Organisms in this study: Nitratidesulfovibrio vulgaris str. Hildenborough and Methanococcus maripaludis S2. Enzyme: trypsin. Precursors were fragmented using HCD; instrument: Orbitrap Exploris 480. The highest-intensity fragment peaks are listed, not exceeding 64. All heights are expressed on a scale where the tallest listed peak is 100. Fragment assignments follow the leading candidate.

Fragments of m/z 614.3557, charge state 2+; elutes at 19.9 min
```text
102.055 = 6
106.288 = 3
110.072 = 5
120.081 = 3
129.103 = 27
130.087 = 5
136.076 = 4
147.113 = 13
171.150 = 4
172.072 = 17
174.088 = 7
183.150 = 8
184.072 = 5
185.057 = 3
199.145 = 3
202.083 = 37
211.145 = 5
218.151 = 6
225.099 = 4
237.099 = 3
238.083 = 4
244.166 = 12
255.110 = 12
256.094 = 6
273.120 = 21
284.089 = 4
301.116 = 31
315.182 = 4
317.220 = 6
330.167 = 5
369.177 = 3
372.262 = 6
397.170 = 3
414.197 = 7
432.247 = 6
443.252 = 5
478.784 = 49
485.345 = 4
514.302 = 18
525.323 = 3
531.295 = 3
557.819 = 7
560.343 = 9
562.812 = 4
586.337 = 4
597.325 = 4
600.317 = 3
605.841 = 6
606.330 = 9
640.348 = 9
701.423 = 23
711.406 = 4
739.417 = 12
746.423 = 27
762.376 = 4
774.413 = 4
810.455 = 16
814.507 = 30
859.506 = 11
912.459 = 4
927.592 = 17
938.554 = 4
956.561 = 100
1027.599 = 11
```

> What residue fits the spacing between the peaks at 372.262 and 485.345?
Subtraction gives 113.083, which matches the residue mass of leucine or isoleucine (L/I) (113.084).

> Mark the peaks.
[(147.113, "y1"), (244.166, "y2"), (372.262, "y3"), (485.345, "y4"), (701.423, "y6"), (814.507, "y7"), (927.592, "y8"), (172.072, "b2"), (301.116, "b3"), (414.197, "b4"), (129.103, "y1-H2O"), (130.087, "y1-NH3"), (284.089, "b3-NH3"), (397.170, "b4-NH3"), (273.120, "a3"), (605.841, "prec-NH3++"), (330.167, "internal LSE"), (443.252, "internal EILS"), (102.055, "immonium E")]

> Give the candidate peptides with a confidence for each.
1) NGEILSEIKPK (very high, 99%)

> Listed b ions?
b2, b3 and b4.

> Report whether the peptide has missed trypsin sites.
Missed cleavages: none.